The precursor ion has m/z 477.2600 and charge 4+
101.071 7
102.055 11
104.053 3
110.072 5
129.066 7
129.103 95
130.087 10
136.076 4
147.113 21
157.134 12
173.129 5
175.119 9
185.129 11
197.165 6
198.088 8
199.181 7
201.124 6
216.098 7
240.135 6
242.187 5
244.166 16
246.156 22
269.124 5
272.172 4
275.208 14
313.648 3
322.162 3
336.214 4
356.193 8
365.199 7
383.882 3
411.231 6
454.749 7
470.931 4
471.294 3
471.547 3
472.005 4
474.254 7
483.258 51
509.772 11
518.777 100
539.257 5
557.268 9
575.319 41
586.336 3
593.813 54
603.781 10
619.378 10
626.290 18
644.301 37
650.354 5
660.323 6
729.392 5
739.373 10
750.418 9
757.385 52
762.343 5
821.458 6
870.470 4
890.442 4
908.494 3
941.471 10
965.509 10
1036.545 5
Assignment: KQGAGDSLIAGSAMSKEKK, highly likely, 90%
Modifications: none
Precursor mass error: +6.3 ppm
Share of listed intensity explained: 75%
Backbone bonds with an ion: 11 of 18
Order not shown by the fragments: K1-D6, S15-E17
Explained peaks:
101.071 7 Imm-Q
102.055 11 Imm-E
104.053 3 Imm-M
110.072 5 none
129.066 7 int GA
129.103 95 y(1)-18
130.087 10 y(1)-17
136.076 4 none
147.113 21 y(1)
157.134 12 int IA-28
173.129 5 int SL-28
175.119 9 none
185.129 11 int IA
197.165 6 none
198.088 8 int AGS-18
199.181 7 none
201.124 6 int SL
216.098 7 int AGS
240.135 6 b(2)-17
242.187 5 none
244.166 16 none
246.156 22 none
269.124 5 none
272.172 4 none
275.208 14 y(2)
313.648 3 b(7)-18^2+
322.162 3 none
336.214 4 none
356.193 8 none
365.199 7 none
383.882 3 y(11)^3+
411.231 6 y(7)^2+
454.749 7 y(8)^2+
470.931 4 none
471.294 3 none
471.547 3 none
472.005 4 none
474.254 7 y(9)-18^2+
483.258 51 y(9)^2+
509.772 11 y(10)-18^2+
518.777 100 y(10)^2+
539.257 5 b(6)-18
557.268 9 b(6)
575.319 41 y(11)^2+
586.336 3 none
593.813 54 none
603.781 10 none
619.378 10 y(5)
626.290 18 b(7)-18
644.301 37 b(7)
650.354 5 none
660.323 6 none
729.392 5 a(8)
739.373 10 b(8)-18
750.418 9 y(6)
757.385 52 b(8)
762.343 5 none
821.458 6 y(7)
870.470 4 b(9)
890.442 4 none
908.494 3 y(8)
941.471 10 none
965.509 10 y(9)
1036.545 5 y(10)

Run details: The sample analysed here came from Homo sapiens. Sample conditions: strain: K562; material: cytoplasmic fraction; extract: total protein; method: nanoLC-MS/MS Q Exactive Plus, data-dependent. The digestion used trypsin. Fragmentation = HCD.